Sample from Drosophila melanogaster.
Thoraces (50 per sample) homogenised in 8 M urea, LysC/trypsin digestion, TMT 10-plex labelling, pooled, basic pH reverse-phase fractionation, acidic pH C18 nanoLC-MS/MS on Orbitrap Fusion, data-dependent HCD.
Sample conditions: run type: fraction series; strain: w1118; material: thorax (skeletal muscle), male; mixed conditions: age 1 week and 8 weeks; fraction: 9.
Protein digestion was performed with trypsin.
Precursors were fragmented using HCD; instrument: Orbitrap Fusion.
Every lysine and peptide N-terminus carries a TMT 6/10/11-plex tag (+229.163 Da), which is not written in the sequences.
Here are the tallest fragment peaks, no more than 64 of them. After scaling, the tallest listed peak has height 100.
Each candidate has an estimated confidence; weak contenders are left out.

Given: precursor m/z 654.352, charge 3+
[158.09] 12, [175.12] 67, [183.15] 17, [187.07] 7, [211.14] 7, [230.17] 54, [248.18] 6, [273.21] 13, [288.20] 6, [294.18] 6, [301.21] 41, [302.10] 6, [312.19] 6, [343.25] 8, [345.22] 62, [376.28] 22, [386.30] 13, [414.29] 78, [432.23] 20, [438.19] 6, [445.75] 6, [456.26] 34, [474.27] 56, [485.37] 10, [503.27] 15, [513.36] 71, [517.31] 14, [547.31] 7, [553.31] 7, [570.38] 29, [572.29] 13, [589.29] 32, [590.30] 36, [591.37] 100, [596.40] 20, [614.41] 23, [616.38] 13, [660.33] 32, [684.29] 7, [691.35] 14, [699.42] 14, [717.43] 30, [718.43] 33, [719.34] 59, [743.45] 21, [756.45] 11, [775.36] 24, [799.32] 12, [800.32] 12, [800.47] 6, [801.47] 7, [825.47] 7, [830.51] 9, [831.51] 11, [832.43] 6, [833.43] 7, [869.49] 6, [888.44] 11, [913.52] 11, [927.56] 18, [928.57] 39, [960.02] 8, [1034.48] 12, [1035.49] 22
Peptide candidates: {"SDASELSDPLTVTLQR": "99%"}
Modifications: only the fixed ones
Monoisotopic mass: 1960.0316 Da
Share of listed intensity explained: 29%
Protein: Myomesin and myosin binding protein (MnM, Q9VZT8)
Location: 117-132
Species: Drosophila melanogaster
Observed mass: 1960.034 Da
Order taken from the database: S1-D2, S7-D8, T13-Q15
What each peak is: y1 (175.12); y4 (517.31); y5 (616.38); y6 (717.43); y7 (830.51); y8 (927.56); b2 (432.23); b3 (503.27); b4 (590.30); b5 (719.34); b6 (832.43); b8 (1034.48); y1-NH3 (158.09); b4-H2O (572.29); a5 (691.35); int(PLT-H2O) (294.18); int(PLT) (312.19); cleaved tag (230.17)